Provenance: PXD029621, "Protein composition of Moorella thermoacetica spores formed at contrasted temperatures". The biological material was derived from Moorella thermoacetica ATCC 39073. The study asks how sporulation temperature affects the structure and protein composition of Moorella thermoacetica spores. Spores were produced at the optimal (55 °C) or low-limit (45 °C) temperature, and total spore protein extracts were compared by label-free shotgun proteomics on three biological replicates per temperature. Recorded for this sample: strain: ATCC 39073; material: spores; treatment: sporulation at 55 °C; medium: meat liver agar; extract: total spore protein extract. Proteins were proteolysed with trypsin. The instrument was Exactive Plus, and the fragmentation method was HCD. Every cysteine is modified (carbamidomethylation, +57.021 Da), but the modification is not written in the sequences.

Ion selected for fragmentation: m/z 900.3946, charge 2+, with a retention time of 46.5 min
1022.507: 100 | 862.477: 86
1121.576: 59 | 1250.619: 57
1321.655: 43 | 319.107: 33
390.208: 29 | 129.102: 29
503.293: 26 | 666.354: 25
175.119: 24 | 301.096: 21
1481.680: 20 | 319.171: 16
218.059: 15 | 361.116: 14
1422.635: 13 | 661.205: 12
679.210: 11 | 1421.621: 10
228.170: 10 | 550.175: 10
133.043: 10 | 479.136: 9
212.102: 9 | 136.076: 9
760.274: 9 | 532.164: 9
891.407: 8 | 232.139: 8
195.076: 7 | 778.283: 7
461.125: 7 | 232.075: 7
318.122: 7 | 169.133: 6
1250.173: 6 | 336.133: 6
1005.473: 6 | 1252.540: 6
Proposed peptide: CGTCAEVCPVYLASGR
Estimated confidence: 99%
Mods: only the fixed ones; Formula: C73H118N22O25S3; Precursor error: -3.0 ppm; Backbone bonds with an ion: 13 of 15; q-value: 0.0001; Observed mass: 1798.775 Da; Order not fixed by the main ion series: C1-G2, P9-V10
Peak assignments:
mz,ion
1022.507,y9
862.477,y8
1121.576,y10
1250.619,y11
1321.655,y12
319.107,b3
390.208,y4
503.293,y5
666.354,y6
175.119,y1
301.096,b3-H2O
1481.680,y13
319.171,y3
218.059,b2
361.116,CAE internal
661.205,b6-H2O
679.210,b6
550.175,b5
133.043,a1
479.136,b4
136.076,Imm-Y
760.274,b7-H2O
532.164,b5-H2O
232.139,y2
778.283,b7
461.125,b4-H2O
232.075,CA internal
1005.473,y9-NH3